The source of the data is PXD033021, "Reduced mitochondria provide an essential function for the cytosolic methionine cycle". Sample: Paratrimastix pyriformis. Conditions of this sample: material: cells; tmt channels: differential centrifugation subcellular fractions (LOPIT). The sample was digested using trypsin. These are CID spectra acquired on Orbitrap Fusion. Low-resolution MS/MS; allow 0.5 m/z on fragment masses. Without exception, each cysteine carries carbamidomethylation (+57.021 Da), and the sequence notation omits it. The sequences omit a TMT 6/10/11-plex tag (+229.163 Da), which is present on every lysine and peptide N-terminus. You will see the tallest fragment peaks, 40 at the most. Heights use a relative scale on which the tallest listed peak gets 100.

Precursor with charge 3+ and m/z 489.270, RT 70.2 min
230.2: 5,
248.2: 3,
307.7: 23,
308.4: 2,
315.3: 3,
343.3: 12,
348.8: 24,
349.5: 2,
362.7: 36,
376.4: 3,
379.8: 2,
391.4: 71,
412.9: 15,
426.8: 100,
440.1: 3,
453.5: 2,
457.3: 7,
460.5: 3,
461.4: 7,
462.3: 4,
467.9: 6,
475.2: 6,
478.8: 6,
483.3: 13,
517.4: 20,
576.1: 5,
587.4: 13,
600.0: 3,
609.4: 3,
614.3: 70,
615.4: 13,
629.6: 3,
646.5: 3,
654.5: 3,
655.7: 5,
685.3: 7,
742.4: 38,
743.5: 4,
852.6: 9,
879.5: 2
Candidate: IFPHGAPPMNR
Estimated confidence: 0.99
Mods: only the fixed ones
Elemental formula: C64[13C]4H105N18[15N]O15S
Calculated mass: 1464.7863 Da
Share of listed intensity explained: 80%
Bonds covered: 6 of 10
Protein: 3-beta hydroxysteroid dehydrogenase (PAPYR_2135, A0ABQ8UQW1)
Location: 352-362
Species: Paratrimastix pyriformis
Neutral mass: 1464.788 Da
Annotated peaks:
230.2: 5 (?),
248.2: 3 (?),
307.7: 23 (y5 2+),
308.4: 2 (?),
315.3: 3 (a1),
343.3: 12 (b1 or y6 2+),
348.8: 24 (?),
349.5: 2 (?),
362.7: 36 (b4 2+),
376.4: 3 (?),
379.8: 2 (?),
391.4: 71 (b5 2+),
412.9: 15 (?),
426.8: 100 (b6 2+),
440.1: 3 (y8 2+),
453.5: 2 (?),
457.3: 7 (?),
460.5: 3 (?),
461.4: 7 (?),
462.3: 4 (?),
467.9: 6 (?),
475.2: 6 (b7 2+),
478.8: 6 (?),
483.3: 13 (precursor-H2O 3+),
517.4: 20 (y4),
576.1: 5 (?),
587.4: 13 (b3),
600.0: 3 (?),
609.4: 3 (?),
614.3: 70 (y5),
615.4: 13 (y5 isotope),
629.6: 3 (?),
646.5: 3 (b10 2+),
654.5: 3 (?),
655.7: 5 (?),
685.3: 7 (y6),
742.4: 38 (y7),
743.5: 4 (y7 isotope),
852.6: 9 (b6),
879.5: 2 (y8)